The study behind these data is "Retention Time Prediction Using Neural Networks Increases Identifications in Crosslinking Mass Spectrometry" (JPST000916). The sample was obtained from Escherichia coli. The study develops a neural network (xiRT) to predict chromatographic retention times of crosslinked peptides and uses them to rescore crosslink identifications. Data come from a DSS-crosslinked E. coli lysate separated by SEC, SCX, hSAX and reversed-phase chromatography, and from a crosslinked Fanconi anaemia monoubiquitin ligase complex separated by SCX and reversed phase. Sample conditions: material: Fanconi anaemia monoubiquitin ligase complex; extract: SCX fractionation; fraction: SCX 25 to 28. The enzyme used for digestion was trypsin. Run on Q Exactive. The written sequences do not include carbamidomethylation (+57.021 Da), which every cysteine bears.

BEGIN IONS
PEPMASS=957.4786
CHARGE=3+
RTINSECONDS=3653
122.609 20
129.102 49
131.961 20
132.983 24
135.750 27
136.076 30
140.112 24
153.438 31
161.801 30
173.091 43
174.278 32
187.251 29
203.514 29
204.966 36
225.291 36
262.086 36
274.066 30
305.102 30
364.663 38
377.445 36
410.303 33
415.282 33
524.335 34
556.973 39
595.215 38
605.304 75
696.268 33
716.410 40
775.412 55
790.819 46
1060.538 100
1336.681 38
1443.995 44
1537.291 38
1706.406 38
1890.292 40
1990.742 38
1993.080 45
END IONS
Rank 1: AEQYLLENETTKNYLGIDGIPEFGR (tentative, 60%)
Observed mass: 2869.414 Da
Peak labels: y7 at 775.412 | y10 at 1060.538 | y12 at 1336.681 | b5 at 605.304 | a2 at 173.091 | immonium Y at 136.076